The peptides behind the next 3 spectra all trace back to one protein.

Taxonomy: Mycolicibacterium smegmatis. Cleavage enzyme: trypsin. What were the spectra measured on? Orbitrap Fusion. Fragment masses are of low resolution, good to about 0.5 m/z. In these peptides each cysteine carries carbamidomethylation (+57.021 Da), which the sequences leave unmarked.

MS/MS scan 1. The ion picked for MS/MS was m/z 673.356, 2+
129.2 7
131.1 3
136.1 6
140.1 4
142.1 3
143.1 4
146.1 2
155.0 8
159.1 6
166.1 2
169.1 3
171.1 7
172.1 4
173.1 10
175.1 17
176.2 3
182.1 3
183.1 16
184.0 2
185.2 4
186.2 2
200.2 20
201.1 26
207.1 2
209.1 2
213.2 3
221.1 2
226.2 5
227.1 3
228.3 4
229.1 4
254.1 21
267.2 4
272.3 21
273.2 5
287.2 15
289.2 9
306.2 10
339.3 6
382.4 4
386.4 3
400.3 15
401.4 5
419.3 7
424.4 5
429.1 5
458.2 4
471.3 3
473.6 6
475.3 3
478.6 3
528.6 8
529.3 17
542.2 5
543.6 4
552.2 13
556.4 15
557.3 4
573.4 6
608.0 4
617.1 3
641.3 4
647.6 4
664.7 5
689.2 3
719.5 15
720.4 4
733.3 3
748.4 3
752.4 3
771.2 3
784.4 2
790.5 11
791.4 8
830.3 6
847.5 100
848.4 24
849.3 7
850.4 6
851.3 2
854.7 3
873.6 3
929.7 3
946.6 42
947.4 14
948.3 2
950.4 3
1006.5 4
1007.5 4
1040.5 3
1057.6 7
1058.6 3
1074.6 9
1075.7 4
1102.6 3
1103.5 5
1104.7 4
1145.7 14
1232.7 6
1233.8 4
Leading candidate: LSAQVGAYHLMR (very strong)
Ion assignments: y1 at 175.1, y2 at 306.2, y3 at 419.3, y5 at 719.5, y7 at 847.5, y8 at 946.6, y9 at 1074.6, y10 at 1145.7, y11 at 1232.7, b2 at 201.1, b3 at 272.3, b4 at 400.3, y2-NH3 at 289.2, y9-NH3 at 1057.6, b2-H2O at 183.1, b3-H2O at 254.1, a2 at 173.1, a5 at 471.3, y4 or b6 at 556.4, y6 or b8 at 790.5, immonium Y at 136.1, y5 13C at 720.4, y7 13C at 848.4, y8 13C at 947.4, y9-NH3 13C at 1058.6, y9 13C at 1075.7, y11 13C at 1233.8

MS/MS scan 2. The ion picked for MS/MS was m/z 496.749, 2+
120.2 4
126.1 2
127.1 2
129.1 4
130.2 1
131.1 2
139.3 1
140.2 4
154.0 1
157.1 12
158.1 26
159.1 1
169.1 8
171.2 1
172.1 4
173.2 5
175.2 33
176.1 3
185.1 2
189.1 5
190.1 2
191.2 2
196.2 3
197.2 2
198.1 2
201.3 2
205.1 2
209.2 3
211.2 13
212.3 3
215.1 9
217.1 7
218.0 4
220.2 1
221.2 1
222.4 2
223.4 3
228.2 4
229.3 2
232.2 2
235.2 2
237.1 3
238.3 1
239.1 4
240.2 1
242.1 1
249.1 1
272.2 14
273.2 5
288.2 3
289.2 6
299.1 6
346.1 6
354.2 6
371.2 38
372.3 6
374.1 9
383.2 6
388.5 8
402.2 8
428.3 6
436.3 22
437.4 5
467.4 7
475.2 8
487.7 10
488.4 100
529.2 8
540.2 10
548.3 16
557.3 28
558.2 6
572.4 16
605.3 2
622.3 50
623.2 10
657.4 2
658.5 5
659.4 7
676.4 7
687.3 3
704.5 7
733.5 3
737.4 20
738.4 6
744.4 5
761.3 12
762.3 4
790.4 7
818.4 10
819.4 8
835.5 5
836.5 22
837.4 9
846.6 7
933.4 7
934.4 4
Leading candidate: RVDGEFGGR (very strong)
Ion assignments: y1 at 175.2, y2 at 232.2, y3 at 289.2, y4 at 436.3, y6 at 622.3, y7 at 737.4, y8 at 836.5, b3 at 371.2, b4 at 428.3, b5 at 557.3, b6 at 704.5, b7 at 761.3, b8 at 818.4, y1-H2O at 157.1, y1-NH3 at 158.1, y2-NH3 at 215.1, y3-NH3 at 272.2, y5-NH3 at 548.3, b2-NH3 at 239.1, b3-NH3 at 354.2, b5-NH3 at 540.2, b6-NH3 at 687.3, b7-NH3 at 744.4, a1 at 129.1, a2 at 228.2, a6 at 676.4, a8 at 790.4, prec-H2O^2+ at 487.7, immonium F at 120.2, b3 13C at 372.3, y4 13C at 437.4, b5 13C at 558.2, y6 13C at 623.2, y7 13C at 738.4, b7 13C at 762.3, y8 13C at 837.4

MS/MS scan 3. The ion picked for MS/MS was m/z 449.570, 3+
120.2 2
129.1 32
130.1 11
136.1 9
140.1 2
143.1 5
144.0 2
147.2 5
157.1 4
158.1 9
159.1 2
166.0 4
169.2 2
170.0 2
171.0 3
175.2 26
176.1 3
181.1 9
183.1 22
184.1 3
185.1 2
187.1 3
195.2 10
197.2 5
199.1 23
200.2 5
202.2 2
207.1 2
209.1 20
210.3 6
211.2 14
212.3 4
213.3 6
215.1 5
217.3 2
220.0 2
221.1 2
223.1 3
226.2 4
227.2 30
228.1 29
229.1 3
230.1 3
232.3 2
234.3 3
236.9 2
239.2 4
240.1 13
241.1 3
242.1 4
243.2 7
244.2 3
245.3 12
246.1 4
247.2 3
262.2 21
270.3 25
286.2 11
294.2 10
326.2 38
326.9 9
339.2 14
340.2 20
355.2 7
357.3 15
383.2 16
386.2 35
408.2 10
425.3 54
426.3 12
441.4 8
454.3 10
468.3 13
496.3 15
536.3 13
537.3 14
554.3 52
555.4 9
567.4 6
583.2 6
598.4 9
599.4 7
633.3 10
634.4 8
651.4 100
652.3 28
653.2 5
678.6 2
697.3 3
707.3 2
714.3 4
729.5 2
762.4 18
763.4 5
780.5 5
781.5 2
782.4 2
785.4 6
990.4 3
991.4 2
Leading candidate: VKEPIEPEYSR (very strong)
Ion assignments: y1 at 175.2, y2 at 262.2, y3 at 425.3, y4 at 554.3, y5 at 651.4, y5^2+ at 326.2, y6 at 780.5, b3 at 357.3, b4 at 454.3, b5 at 567.4, y1-H2O at 157.1, y1-NH3 at 158.1, y3-NH3 at 408.2, y4-H2O at 536.3, y4-NH3 at 537.3, y5-H2O at 633.3, b2-NH3 at 211.2, b3-H2O at 339.2, immonium Y at 136.1, y3 13C at 426.3, y4 13C at 555.4, y5 13C at 652.3, y6 13C at 781.5

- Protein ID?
  Alanine dehydrogenase (ald, A0QVQ8).

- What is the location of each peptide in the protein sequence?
  VKEPIEPEYSR (74-84), LSAQVGAYHLMR (140-151), RVDGEFGGR (206-214).

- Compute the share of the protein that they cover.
  A total of 32 of 371 residues (9%).